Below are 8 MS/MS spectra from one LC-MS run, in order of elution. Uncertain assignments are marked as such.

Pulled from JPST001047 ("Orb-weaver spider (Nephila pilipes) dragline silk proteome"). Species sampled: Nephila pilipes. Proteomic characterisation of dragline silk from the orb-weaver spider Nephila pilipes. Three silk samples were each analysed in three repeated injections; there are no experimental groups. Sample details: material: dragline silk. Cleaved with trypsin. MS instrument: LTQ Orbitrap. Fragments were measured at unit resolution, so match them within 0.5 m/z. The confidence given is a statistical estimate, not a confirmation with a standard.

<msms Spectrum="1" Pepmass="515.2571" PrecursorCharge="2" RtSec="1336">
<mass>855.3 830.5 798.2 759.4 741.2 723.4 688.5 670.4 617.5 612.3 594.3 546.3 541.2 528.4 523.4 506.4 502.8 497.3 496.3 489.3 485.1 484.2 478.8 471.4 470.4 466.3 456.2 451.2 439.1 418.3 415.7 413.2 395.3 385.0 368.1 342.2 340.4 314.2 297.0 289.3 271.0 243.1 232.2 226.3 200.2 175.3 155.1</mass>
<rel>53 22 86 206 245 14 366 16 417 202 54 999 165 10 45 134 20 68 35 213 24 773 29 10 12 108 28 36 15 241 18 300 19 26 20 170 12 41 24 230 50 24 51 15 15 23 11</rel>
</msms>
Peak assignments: {"y1": 175.3, "y2": 232.2, "y3": 289.3, "y4": 418.3, "y5": 489.3, "y6": 546.3, "y7": 617.5, "y8": 688.5, "y9": 759.4, "y10": 830.5, "y11²⁺": 451.2, "b5": 342.2, "b6": 413.2, "b7": 484.2, "b8": 541.2, "b9": 612.3, "b10": 741.2, "b11": 798.2, "b12": 855.3, "b7-H2O": 466.3, "b8-H2O": 523.4, "b9-H2O": 594.3, "a4": 243.1, "a5": 314.2, "a7": 456.2, "parent-H2O²⁺": 506.4, "b7+i": 485.1}
Best candidate: GAAAAAAGAEGGR
Assignment confidence: confident, 99%
Calculated monoisotopic mass: 1028.4999 Da
Bond coverage: 11 of 12
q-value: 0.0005
Specificity: one end was not made by the enzyme
Residues the ladder does not order: G1-A2

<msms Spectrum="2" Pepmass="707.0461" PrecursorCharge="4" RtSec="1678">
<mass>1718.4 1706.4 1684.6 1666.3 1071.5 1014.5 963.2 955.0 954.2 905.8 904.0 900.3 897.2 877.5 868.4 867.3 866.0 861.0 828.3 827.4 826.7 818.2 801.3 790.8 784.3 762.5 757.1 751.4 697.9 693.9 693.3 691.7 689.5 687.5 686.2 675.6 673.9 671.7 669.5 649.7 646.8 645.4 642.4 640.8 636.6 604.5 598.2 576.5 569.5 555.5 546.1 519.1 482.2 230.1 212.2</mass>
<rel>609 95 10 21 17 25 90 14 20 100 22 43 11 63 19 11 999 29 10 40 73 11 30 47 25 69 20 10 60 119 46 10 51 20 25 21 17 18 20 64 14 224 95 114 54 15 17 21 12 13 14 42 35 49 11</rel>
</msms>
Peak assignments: {"y10²⁺": 576.5, "y11²⁺": 640.8, "y12²⁺": 697.9, "y13²⁺": 762.5, "y14²⁺": 826.7, "y15²⁺": 877.5, "y16²⁺": 905.8, "y17²⁺": 963.2, "y20³⁺": 757.1, "y21³⁺": 790.8, "y23³⁺": 866.0, "b2": 230.1, "b6": 686.2, "b7": 801.3, "b8": 900.3, "b7-NH3": 784.3, "b12-H2O²⁺ or y17³⁺": 642.4}
Best candidate: NDPETEDVN(deam)GTEENEN(deam)GDTDVHHKK
Assignment confidence: likely, 80%
Competing matches: NDPETEDVNGTEEN(deam)EN(deam)GDTDVHHKK - unlikely, 5%; something else - unlikely, 15%
Positional isomers that this scan does not fully resolve.

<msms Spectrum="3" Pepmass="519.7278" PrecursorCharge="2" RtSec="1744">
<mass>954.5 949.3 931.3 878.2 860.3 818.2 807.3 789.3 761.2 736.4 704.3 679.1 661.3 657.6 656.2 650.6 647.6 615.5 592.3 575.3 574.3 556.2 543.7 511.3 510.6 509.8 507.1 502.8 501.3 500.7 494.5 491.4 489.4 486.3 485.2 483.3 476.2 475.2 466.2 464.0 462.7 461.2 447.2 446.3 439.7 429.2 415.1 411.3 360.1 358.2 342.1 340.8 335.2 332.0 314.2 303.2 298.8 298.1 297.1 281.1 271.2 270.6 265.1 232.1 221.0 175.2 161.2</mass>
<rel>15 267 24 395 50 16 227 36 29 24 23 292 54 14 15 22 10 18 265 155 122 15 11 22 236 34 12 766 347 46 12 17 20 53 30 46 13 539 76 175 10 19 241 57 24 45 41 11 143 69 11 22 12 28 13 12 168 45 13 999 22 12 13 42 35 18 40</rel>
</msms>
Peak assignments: {"y2": 161.2, "y3": 232.1, "y5": 360.1, "y6": 447.2, "y8": 575.3, "y9": 704.3, "y10": 761.2, "b2": 221.0, "b5": 464.0, "b7": 592.3, "b8": 679.1, "b10": 807.3, "b11": 878.2, "b12": 949.3, "y6-H2O": 429.2, "b5-H2O": 446.3, "b7-H2O": 574.3, "b8-H2O": 661.3, "b10-H2O": 789.3, "b11-H2O": 860.3, "b12-H2O": 931.3, "parent-H2O²⁺": 510.6}
Best candidate: GYGGEGASGAAAA
Assignment confidence: confident, 99%
Calculated monoisotopic mass: 1037.4414 Da
Bond coverage: 9 of 12
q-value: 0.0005
Specificity: one end was not made by the enzyme
Residues the ladder does not order: G1-Y2, G6-A7, G9-A10

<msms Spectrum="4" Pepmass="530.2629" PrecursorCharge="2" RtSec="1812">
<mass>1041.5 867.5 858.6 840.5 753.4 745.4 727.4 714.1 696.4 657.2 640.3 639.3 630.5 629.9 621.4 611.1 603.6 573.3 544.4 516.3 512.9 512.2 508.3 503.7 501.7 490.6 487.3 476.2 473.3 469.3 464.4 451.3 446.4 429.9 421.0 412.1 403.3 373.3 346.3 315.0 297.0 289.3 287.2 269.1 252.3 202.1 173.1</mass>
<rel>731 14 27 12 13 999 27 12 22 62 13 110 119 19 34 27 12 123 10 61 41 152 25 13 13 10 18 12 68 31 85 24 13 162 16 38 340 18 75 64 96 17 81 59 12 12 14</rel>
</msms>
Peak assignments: {"y4": 346.3, "y5": 403.3, "b5": 657.2, "b4-NH3": 512.2, "b5-H2O": 639.3, "b6-H2O": 696.4}
Best candidate: EIER(cit)QGGGGR
Assignment confidence: unlikely, 25%
Competing matches: EIERQ(deam)GGGGR - unlikely, 20%; something else - possible, 55%
Positional isomers that this scan does not fully resolve.

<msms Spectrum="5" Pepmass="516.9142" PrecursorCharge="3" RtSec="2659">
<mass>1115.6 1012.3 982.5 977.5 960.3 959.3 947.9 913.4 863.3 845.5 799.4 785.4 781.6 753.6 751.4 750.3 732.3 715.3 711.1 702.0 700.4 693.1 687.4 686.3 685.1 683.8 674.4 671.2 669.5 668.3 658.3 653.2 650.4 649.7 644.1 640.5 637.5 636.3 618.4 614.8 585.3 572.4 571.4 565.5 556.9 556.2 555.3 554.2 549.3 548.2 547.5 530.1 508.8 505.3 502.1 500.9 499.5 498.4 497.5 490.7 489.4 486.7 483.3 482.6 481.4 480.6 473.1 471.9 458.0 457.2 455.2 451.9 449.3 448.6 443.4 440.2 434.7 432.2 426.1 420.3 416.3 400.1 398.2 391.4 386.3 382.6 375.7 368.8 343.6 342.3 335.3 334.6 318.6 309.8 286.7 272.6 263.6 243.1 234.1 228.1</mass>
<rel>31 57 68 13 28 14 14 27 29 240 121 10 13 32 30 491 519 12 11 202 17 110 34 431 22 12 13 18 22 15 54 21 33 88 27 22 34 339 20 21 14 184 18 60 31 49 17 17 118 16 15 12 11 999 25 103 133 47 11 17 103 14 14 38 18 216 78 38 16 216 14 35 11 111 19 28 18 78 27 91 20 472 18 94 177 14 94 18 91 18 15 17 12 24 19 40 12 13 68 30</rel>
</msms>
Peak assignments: {"y2": 234.1, "y3": 420.3, "y4": 549.3, "y5": 636.3, "y6": 750.3, "y6²⁺": 375.7, "y7²⁺": 432.2, "y8²⁺": 489.4, "b5": 473.1, "b6": 572.4, "b7": 686.3, "b7²⁺": 343.6, "b8": 799.4, "b8²⁺": 400.1, "b9": 913.4, "b9²⁺": 457.2, "b10²⁺": 500.9, "b11²⁺": 565.5, "y6-H2O": 732.3, "y10-H2O": 1115.6, "b8-H2O²⁺": 391.4, "b10-H2O": 982.5, "b13-H2O²⁺": 693.1, "b9-H2O²⁺ or b9-NH3²⁺": 448.6, "b12-H2O²⁺ or b12-NH3²⁺": 649.7, "b13²⁺ or y13-H2O²⁺": 702.0, "y5+i": 637.5, "b7+i": 687.4, "y6+i": 751.4}
Best candidate: KN(deam)GN(deam)GVNLNSEWSK
Assignment confidence: confident, 99%
Calculated monoisotopic mass: 1547.7216 Da
Bond coverage: 8 of 13
Residues the ladder does not order: K1-G5, S13-K14

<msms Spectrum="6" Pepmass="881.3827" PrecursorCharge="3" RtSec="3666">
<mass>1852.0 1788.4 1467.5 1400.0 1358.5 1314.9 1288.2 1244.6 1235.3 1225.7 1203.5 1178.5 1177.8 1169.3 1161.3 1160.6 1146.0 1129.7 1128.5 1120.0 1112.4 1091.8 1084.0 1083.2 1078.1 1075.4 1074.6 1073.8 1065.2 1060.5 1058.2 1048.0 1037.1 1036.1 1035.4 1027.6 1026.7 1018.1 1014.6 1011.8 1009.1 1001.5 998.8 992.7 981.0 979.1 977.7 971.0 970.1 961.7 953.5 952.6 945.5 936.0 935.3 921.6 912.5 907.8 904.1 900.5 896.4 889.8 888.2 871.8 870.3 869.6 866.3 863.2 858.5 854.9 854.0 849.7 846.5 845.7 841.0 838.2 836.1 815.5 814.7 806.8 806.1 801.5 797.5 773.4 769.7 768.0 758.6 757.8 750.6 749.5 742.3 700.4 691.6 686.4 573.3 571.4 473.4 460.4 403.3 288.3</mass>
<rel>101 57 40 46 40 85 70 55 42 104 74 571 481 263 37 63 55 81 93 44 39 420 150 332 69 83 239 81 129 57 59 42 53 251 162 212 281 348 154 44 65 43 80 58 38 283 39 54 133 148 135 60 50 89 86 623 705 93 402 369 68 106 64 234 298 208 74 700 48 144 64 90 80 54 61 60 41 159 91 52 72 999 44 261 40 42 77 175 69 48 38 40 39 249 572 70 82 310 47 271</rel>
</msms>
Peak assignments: {"y2": 288.3, "y3": 403.3, "y4": 460.4, "y5": 573.3, "y6": 686.4, "y7": 801.5, "y8": 900.5, "y9": 1014.6, "y10": 1128.5, "y15²⁺": 858.5, "y17²⁺": 935.3, "b5": 571.4, "b7": 773.4, "b8": 870.3, "b13²⁺": 700.4, "b14²⁺": 757.8, "b15²⁺": 814.7, "b16²⁺": 871.8, "b17²⁺": 921.6, "b18²⁺": 979.1, "b19²⁺": 1035.4, "b20²⁺": 1091.8, "b22²⁺": 1177.8, "y15-H2O²⁺": 849.7, "b17-H2O²⁺": 912.5, "b18-H2O²⁺": 970.1, "b20-H2O²⁺": 1083.2, "b16-H2O²⁺ or b16-NH3²⁺": 863.2, "b22-H2O²⁺ or b22-NH3²⁺": 1169.3, "y11-H2O or b23-H2O²⁺": 1225.7}
Best candidate: GRDNQSDN(-nh3)GQDDNDNNVDILGDLR
Assignment confidence: possible, 50%
Competing matches: GRDNQSDNGQDDN(-nh3)DNNVDILGDLR - unlikely, 10%; GRDNQSDNGQ(-nh3)DDNDNNVDILGDLR - unlikely, 5%; something else - unlikely, 35%
Positional isomers that this scan does not fully resolve.

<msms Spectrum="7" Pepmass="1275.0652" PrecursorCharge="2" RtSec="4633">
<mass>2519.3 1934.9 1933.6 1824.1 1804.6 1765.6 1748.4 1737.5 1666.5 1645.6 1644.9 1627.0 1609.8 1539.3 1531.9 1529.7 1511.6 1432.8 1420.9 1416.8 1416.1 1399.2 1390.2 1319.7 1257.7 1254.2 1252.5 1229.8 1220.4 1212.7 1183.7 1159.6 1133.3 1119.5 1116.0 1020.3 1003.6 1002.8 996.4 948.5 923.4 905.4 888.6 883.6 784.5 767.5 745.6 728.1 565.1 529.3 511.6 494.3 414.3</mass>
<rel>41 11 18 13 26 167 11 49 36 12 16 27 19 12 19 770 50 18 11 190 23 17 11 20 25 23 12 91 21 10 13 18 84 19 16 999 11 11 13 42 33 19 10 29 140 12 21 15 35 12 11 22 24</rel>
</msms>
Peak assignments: {"y4": 529.3, "y7": 784.5, "y8": 883.6, "y12": 1416.8, "y13": 1529.7, "y15": 1804.6, "b6": 745.6, "b8": 1020.3, "b9": 1133.3, "b13": 1666.5, "b14": 1765.6, "y13-H2O": 1511.6, "y14-H2O": 1627.0, "b4-NH3": 494.3, "b5-NH3": 565.1}
Best candidate: C(cam)RN(-nh3)PAYC(cam)DIPC(cam)YLVPASPC(cam)PR
Assignment confidence: likely, 70%
Competing matches: something else - unlikely, 30%

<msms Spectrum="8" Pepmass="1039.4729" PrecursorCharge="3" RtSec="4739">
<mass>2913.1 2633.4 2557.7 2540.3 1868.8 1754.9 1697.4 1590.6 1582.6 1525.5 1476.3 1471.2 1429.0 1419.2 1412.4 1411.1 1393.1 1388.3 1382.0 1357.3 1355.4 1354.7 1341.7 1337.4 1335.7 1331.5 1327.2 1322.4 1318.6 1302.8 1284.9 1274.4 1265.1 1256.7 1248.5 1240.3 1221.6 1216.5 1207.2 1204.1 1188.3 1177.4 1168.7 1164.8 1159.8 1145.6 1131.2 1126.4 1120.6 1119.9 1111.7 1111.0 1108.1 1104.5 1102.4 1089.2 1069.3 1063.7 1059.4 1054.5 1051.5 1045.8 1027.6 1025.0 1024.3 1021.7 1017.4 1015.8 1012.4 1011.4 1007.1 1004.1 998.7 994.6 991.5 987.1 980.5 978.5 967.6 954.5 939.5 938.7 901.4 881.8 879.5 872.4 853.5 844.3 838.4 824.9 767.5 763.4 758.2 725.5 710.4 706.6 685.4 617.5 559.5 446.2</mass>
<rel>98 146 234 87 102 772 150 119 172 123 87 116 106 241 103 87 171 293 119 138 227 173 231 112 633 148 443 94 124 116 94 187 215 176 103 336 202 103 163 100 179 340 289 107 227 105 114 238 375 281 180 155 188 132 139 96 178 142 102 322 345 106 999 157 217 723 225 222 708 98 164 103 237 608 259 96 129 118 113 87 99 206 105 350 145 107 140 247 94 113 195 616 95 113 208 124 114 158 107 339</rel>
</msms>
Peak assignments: {"y6": 617.5, "y9": 844.3, "y10": 901.4, "y14": 1335.7, "y21²⁺": 1004.1, "b23²⁺": 1108.1, "b32²⁺": 1471.2, "y12-H2O": 1145.6, "y14-NH3": 1318.6, "b19-H2O²⁺": 881.8}
Best candidate: GFNGGGLNMGGFDNGGLNTDGFN(deam)GGGLNTGGLR with an M+1 precursor
Assignment confidence: unlikely, 35%
Competing matches: GFNGGGLNMGGFDN(deam)GGLNTDGFNGGGLNTGGLR with an M+1 precursor - unlikely, 10%; GFN(deam)GGGLNMGGFDNGGLNTDGFNGGGLNTGGLR with an M+1 precursor - unlikely, 10%; something else - possible, 45%